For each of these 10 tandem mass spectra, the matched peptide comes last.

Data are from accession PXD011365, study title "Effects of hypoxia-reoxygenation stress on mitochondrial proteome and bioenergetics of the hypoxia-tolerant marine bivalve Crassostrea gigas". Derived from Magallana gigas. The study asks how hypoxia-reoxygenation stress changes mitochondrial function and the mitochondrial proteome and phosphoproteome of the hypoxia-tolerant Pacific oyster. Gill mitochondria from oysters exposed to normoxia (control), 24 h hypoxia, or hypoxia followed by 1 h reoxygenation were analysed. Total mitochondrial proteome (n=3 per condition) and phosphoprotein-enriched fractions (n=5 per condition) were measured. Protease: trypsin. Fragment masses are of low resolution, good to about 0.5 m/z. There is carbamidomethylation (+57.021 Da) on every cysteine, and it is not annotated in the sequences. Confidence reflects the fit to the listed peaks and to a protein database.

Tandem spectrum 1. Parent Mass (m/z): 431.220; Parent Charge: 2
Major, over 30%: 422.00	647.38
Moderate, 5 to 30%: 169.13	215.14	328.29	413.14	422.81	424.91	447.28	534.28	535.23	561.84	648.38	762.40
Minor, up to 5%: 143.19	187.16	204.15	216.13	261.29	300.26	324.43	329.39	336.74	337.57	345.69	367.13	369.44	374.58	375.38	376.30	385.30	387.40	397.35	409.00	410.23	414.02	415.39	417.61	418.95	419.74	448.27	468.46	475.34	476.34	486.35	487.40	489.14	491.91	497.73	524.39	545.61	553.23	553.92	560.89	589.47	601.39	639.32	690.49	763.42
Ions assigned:
y3+ 261.29
y4+ 376.30
y5+ 447.28
y6+ 534.28
y7+ 647.38
y7++ 324.43
y8+ 762.40
b2+ 215.14
b3+ 328.29
b4+ 415.39
b4-H2O+ 397.35
precursor-H2O++ 422.00
y5+ isotope 448.27
y6+ isotope 535.23
y7+ isotope 648.38
y8+ isotope 763.42
First choice: VDLSADGGK [high]
Order taken from the database: G7-K9

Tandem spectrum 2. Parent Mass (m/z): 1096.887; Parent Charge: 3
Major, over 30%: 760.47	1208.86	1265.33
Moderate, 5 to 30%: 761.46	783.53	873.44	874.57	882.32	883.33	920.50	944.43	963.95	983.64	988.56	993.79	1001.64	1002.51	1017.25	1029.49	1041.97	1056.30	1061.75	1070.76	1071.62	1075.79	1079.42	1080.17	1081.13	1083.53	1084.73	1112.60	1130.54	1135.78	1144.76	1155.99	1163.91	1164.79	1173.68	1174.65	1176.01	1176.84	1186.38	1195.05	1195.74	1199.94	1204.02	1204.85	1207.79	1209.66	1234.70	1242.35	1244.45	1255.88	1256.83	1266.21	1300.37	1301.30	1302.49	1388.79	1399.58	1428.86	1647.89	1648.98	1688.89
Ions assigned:
y6+ 760.47
y7+ 873.44
y8+ 944.43
y9+ 1001.64
y11+ 1173.68
y20++ 1080.17
b6+ 783.53
b7+ 882.32
b8+ 1029.49
b9+ 1130.54
b12+ 1428.86
b14+ 1688.89
b20++ 1144.76
b22++ 1208.86
b23++ 1265.33
b9-H2O+ 1112.60
b22-H2O++ 1199.94
y6+ isotope 761.46
y7+ isotope 874.57
b7+ isotope 883.33
y9+ isotope 1002.51
y11+ isotope 1174.65
First choice: MFFEDLVFTGLQFLGQLEATGALPCQDLK [fairly high]
Order taken from the database: M1-L6, G10-Q12, F13-L14, G15-E18, A19-T20, P24-K29

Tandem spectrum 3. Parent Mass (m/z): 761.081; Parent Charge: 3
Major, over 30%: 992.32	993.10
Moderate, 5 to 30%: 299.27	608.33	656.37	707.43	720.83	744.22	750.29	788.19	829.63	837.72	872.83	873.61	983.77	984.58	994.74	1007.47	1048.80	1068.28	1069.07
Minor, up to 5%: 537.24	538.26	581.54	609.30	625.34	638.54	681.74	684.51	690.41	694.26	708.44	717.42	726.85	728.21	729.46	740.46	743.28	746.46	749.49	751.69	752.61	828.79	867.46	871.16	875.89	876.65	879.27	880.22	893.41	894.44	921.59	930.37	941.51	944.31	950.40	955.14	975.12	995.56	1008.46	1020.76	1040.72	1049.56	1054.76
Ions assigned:
y4+ 537.24
y6+ 707.43
y7+ 893.41
y8+ 1007.47
y17++ 992.32
b3+ 299.27
b6+ 625.34
b14++ 788.19
b15++ 837.72
b19++ 1068.28
y18++ or b10+ 1048.80
y8+ isotope 1008.46
First choice: GQIPQTPVVQLLNWVANEFK [high]
Order taken from the database: G1-I3, P4-T6, P7-L12, N17-F19

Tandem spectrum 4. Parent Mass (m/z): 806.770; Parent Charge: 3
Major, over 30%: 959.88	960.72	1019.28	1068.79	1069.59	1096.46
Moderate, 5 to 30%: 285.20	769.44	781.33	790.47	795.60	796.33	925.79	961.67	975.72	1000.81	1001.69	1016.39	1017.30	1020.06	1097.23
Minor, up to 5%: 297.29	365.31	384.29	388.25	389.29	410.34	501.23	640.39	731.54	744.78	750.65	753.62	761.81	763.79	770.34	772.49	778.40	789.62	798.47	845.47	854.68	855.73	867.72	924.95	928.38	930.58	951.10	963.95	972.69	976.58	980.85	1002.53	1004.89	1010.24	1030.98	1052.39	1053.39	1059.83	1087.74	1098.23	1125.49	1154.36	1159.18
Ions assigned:
y10+ 1068.79
y17++ 959.88
y18++ 1016.39
y19++ 1096.46
b3+ 388.25
b4+ 501.23
b14-H2O++ 795.60
y10+ isotope 1069.59
First choice: LNCLPLWIVLQSLGHDGIVDR [fairly high]
Order taken from the database: L1-N2, P5-Q11, S12-R21

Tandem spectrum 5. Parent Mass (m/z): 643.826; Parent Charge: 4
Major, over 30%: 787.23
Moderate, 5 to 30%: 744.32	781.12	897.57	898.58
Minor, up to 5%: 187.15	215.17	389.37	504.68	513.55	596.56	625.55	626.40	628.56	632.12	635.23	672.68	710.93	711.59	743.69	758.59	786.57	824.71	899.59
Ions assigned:
y18+++ 710.93
b7+ 786.57
y3-H2O+ 389.37
First choice: TLEVDVEDRADTDELLVHDFLK [fairly high]
Order taken from the database: T1-V4, D5-E7, D8-K22

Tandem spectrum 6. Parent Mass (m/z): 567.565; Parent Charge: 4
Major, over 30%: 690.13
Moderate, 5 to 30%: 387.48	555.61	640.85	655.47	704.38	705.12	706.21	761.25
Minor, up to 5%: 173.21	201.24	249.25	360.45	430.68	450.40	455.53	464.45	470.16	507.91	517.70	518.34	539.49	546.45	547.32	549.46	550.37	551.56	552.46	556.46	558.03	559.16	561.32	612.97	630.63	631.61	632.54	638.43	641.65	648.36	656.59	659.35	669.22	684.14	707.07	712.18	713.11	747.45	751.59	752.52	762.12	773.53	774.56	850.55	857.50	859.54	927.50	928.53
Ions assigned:
y12++ 669.22
y13++ 704.38
y14++ 761.25
y19+++ 690.13
b7+ 747.45
a2+ 173.21
First choice: SIFGENVLANLSIEKPAHLSK [fairly high]
Order taken from the database: S1-I2, F3-V7, N10-K21

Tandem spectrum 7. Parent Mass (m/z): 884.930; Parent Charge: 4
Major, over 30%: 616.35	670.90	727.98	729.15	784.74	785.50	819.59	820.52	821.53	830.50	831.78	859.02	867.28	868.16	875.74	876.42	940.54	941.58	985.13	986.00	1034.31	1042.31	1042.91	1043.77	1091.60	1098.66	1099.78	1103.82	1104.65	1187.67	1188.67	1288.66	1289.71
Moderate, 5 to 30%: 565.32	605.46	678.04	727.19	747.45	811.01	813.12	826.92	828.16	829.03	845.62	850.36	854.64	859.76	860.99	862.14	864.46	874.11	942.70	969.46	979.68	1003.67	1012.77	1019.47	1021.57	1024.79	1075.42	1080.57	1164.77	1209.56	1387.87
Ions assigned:
y7+ 854.64
y9+ 1024.79
y17++ 941.58
y19++ 1042.91
y21++ 1164.77
y30+++ 1103.82
b10+ 1080.57
b11+ 1209.56
b11++ 605.46
b12++ 670.90
b20++ 1091.60
y18++ or b18++ 985.13
First choice: DLGMLVHEQGEMLDSIEANVETTAVHVEEGRK [fairly high]
Order taken from the database: D1-L2, G3-G10, D14-S15, I16-V20, E21-T23, A24-V25, H26-K32

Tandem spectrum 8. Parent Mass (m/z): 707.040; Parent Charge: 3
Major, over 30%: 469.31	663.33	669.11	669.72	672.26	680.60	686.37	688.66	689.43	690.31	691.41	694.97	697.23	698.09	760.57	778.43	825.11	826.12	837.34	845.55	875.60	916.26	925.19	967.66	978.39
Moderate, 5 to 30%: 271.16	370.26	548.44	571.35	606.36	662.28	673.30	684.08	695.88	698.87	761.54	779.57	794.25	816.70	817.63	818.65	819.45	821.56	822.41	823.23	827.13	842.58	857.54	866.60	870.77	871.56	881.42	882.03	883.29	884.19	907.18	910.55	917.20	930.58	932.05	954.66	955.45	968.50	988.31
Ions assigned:
y6+ 606.36
y7+ 663.33
y8+ 778.43
y17++ 875.60
y18++ 925.19
b3+ 271.16
b4+ 370.26
b5+ 469.31
b11++ 571.35
b19++ 930.58
b6-H2O+ 548.44
b17-H2O++ 842.58
y10+ or b20-H2O++ 978.39
y8+ isotope 779.57
First choice: NGVVVPNSQFVSIDGSTGTLK [fairly high]
Order taken from the database: N1-V3, P6-V11, S12-I13, S16-T19, L20-K21

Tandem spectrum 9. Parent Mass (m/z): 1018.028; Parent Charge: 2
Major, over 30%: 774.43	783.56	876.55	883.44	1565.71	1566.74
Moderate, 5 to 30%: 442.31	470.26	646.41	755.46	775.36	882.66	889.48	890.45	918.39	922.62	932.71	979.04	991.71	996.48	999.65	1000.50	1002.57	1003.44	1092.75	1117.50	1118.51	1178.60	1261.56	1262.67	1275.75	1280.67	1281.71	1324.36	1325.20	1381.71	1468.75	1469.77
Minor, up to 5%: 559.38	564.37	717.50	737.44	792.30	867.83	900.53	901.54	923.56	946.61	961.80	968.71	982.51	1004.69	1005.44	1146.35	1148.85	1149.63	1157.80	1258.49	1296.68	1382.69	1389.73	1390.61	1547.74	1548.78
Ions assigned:
y5+ 559.38
y6+ 646.41
y7+ 717.50
y8+ 774.43
y9+ 889.48
y10+ 1002.57
y11+ 1117.50
y12+ 1280.67
y13+ 1381.71
y14+ 1468.75
y15+ 1565.71
y15++ 783.56
y16++ 876.55
b4+ 470.26
b7+ 755.46
b8+ 918.39
b11+ 1261.56
b13+ 1389.73
y15-H2O+ 1547.74
b7-H2O+ 737.44
b8-H2O+ 900.53
a4+ 442.31
y8+ isotope 775.36
y10+ isotope 1003.44
y11+ isotope 1118.51
y12+ isotope 1281.71
y13+ isotope 1382.69
b13+ isotope 1390.61
y14+ isotope 1469.77
y15+ isotope 1566.74
First choice: LGLWPSTYDLDGASSALLR [high]
Organism: Magallana gigas | Order taken from the database: L1-L3, S15-R19

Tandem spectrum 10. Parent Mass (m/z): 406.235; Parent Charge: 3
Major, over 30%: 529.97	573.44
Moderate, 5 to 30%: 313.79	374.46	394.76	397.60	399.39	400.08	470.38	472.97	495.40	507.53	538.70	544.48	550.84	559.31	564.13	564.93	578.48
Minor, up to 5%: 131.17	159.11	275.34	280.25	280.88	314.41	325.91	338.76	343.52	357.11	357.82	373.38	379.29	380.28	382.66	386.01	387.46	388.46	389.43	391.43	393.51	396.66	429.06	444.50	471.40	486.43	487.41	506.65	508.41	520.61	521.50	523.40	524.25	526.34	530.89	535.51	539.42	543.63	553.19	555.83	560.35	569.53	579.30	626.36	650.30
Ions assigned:
y2+ 275.34
y7++ 394.76
y9++ 472.97
y10++ 529.97
y11++ 573.44
b2+ 159.11
First choice: ASNGVVLATEKK [high]
Order taken from the database: G4-V5, V6-E10